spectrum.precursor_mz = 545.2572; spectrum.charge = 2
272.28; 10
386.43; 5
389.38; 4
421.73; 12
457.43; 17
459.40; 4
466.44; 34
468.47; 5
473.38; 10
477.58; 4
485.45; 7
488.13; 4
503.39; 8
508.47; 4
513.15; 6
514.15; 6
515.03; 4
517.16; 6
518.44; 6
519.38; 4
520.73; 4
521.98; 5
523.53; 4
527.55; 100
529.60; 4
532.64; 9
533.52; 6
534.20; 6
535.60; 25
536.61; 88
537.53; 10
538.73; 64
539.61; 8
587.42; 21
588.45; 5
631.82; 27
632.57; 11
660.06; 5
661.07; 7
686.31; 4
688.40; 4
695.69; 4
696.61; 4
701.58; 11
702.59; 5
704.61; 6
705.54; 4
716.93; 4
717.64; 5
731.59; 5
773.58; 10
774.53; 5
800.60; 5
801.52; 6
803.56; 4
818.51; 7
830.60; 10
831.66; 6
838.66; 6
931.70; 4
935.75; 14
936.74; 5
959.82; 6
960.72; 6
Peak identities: 536.61 parent-H2O++ | 466.44 y8++ | 587.42 y5+ | 457.43 y8-H2O++ | 830.60 y7+ | 272.28 y2+ | 773.58 y6+ | 473.38 y4+ | 503.39 b5+ | 818.51 b8+ | 485.45 b5-H2O+ | 831.66 y7+ 13C | 801.52 b8-NH3+ | 774.53 y6+ 13C | 386.43 y3+ | 588.45 y5+ 13C
Interpretation: GTTGWNSNPR (prob. 99%)
Mods: none | Precursor error: -0.1 ppm | Matched intensity: 35% | Source protein: Laminin G domain-containing protein (SELMODRAFT_407389, D8R5G0) | Taxon: Selaginella moellendorffii | Observed mass: 1088.500 Da | Order not fixed by the main ion series: G1-T2, P9-R10

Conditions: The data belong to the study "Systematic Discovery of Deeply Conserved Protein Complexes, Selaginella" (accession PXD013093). Organism: Selaginella moellendorffii. Digestion enzyme: trypsin. Spectra from Orbitrap Fusion Lumos. Fragments were measured at unit resolution, so match them within 0.5 m/z.